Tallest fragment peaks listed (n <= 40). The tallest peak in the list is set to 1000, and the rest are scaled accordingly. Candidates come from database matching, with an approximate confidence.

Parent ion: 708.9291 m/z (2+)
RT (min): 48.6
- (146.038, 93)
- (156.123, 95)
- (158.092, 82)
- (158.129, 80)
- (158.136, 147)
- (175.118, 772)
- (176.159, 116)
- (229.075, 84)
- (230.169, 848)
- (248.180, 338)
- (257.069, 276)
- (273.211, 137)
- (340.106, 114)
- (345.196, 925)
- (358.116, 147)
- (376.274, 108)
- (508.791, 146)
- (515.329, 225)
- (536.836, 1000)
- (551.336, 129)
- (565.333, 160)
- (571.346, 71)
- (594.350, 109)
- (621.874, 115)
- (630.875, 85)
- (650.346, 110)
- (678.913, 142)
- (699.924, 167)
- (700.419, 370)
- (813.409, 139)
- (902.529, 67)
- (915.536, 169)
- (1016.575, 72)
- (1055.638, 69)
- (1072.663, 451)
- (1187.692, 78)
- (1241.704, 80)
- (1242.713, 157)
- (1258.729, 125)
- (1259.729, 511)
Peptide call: [TMT6plex]-N[Deamidated]K[TMT6plex]AENLLR - 0.98
Modifications: a TMT 6/10/11-plex tag on the N-terminus, deamidation on N1 and a TMT 6/10/11-plex tag on K2 | Monoisotopic mass: 1415.8502 Da | Precursor mass error: -4.6 ppm | Matched intensity: 60% | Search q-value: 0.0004 | Residues whose order the peaks leave open: K2-E4
Fragment annotation: 158.092 = y1-NH3, 175.118 = y1, 230.169 = whole tag, 345.196 = b1, 508.791 = b5²⁺, 515.329 = y4, 536.836 = y7²⁺, 565.333 = b6²⁺, 621.874 = b7²⁺, 699.924 = parent-H2O²⁺, 700.419 = parent-NH3²⁺, 902.529 = b4, 1016.575 = b5, 1055.638 = y7-NH3, 1072.663 = y7

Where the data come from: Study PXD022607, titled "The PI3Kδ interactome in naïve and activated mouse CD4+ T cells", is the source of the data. The analysed material came from Mus musculus. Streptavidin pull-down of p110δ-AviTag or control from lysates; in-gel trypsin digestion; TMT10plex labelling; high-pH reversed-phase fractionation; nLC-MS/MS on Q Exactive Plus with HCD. The sample: material: CD4+ T cell blasts; extract: streptavidin affinity purification; mixed: p110δ-AviTag vs control pull-down, unstimulated vs TCR-stimulated. Digestion: trypsin. Fragmentation: HCD; instrument: Q Exactive Plus.